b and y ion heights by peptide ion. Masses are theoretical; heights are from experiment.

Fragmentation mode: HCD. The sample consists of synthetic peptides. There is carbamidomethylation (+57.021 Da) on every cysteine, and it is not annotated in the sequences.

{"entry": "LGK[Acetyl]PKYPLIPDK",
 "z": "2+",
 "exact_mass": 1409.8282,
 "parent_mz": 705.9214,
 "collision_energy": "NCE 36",
 "peakList": [[147.113, 36, "y1"], [262.140, 29, "y2"], [359.193, 100, "y3"], [365.218, 2, "b6++"], [470.287, 6, "b8++"], [472.277, 3, "y4"], [487.289, 3, "y8++"], [682.413, 16, "y6"], [729.429, 15, "b6"], [826.482, 2, "b7"], [845.477, 7, "y7"], [939.566, 12, "b8"], [1052.650, 9, "b9"]]}

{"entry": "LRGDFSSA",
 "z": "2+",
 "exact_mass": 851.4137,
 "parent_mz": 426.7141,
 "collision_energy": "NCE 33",
 "peakList": [[177.087, 58, "y2"], [221.624, 4, "b4++"], [270.192, 7, "b2"], [442.241, 100, "b4"], [589.309, 49, "b5"], [676.341, 45, "b6"], [763.373, 13, "b7"]]}

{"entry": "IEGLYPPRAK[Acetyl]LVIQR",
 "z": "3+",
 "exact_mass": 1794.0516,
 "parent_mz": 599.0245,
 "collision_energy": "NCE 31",
 "peakList": [[175.119, 3, "y1"], [243.134, 11, "b2"], [300.155, 14, "b3"], [413.239, 2, "b4"], [561.859, 4, "y9++"], [610.385, 56, "y10++"], [691.917, 43, "y11++"], [748.459, 6, "y12++"], [776.970, 100, "y13++"], [841.491, 37, "y14++"]]}

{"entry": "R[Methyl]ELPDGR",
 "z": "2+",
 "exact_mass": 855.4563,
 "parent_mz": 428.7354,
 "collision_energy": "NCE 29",
 "peakList": [[175.119, 5, "y1"], [232.140, 100, "y2"], [300.167, 3, "b2"], [413.251, 6, "b3"], [444.220, 4, "y4"], [557.304, 5, "y5"], [625.330, 79, "b5"], [682.352, 5, "b6"], [686.347, 5, "y6"]]}

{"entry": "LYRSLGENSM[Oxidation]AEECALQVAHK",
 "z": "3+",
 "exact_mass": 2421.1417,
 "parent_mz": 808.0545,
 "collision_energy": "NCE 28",
 "peakList": [[147.113, 33, "y1"], [284.172, 50, "y2"], [355.209, 67, "y3"], [454.277, 50, "y4"], [582.336, 33, "y5"], [584.277, 33, "b10++"], [684.317, 50, "b12++"], [695.420, 50, "y6"], [748.838, 33, "b13++"], [766.457, 50, "y7"], [819.436, 33, "b7"], [926.488, 83, "y8"], [933.479, 50, "b8"], [1020.511, 33, "b9"], [1055.530, 100, "y9"], [1167.546, 33, "b10"], [1184.573, 50, "y10"]]}

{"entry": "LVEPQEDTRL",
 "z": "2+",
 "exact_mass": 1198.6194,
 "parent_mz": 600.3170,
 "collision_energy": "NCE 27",
 "peakList": [[132.102, 7, "y1"], [213.160, 54, "b2"], [288.203, 3, "y2"], [342.202, 21, "b3"], [381.193, 5, "y6++"], [389.251, 15, "y3"], [429.719, 69, "y7++"], [494.241, 11, "y8++"], [504.278, 10, "y4"], [633.320, 12, "y5"], [761.379, 6, "y6"], [858.432, 100, "y7"], [987.474, 35, "y8"], [1086.543, 3, "y9"]]}

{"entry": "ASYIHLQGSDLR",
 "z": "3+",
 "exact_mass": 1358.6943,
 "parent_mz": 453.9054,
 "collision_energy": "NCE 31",
 "peakList": [[159.076, 18, "b2"], [175.119, 13, "y1"], [288.203, 100, "y2"], [403.230, 3, "y3"], [463.246, 72, "y8++"], [490.262, 3, "y4"], [519.788, 20, "y9++"], [547.283, 27, "y5"], [572.283, 1, "b5"], [601.320, 22, "y10++"], [644.836, 27, "y11++"], [675.342, 35, "y6"], [788.426, 45, "y7"], [925.485, 19, "y8"], [1038.569, 2, "y9"]]}

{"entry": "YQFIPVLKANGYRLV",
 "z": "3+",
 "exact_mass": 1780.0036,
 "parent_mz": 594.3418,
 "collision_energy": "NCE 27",
 "peakList": [[118.086, 3, "y1"], [231.170, 1, "y2"], [292.129, 35, "b2"], [439.198, 19, "b3"], [460.769, 3, "y8++"], [517.311, 4, "y9++"], [552.282, 3, "b4"], [566.846, 2, "y10++"], [607.356, 4, "y5"], [615.372, 100, "y11++"], [671.914, 19, "y12++"], [721.399, 4, "y6"], [745.448, 57, "y13++"], [792.436, 9, "y7"], [809.477, 4, "y14++"], [920.531, 5, "y8"], [1033.615, 4, "y9"], [1229.736, 6, "y11"]]}

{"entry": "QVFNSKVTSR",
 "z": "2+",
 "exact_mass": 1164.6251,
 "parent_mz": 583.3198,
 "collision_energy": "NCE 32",
 "peakList": [[175.119, 9, "y1"], [228.134, 17, "b2"], [262.151, 4, "y2"], [339.201, 3, "y6++"], [363.199, 18, "y3"], [375.203, 4, "b3"], [396.222, 9, "y7++"], [462.267, 28, "y4"], [469.756, 27, "y8++"], [519.291, 11, "y9++"], [590.362, 17, "y5"], [677.394, 32, "y6"], [791.437, 39, "y7"], [938.505, 100, "y8"], [1037.574, 5, "y9"]]}

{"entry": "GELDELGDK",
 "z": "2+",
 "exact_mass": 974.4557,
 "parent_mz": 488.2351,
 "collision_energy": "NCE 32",
 "peakList": [[147.113, 16, "y1"], [187.071, 69, "b2"], [262.140, 12, "y2"], [300.155, 5, "b3"], [319.161, 41, "y3"], [395.203, 7, "y7++"], [415.182, 5, "b4"], [432.245, 32, "y4"], [561.288, 35, "y5"], [676.315, 91, "y6"], [789.399, 100, "y7"]]}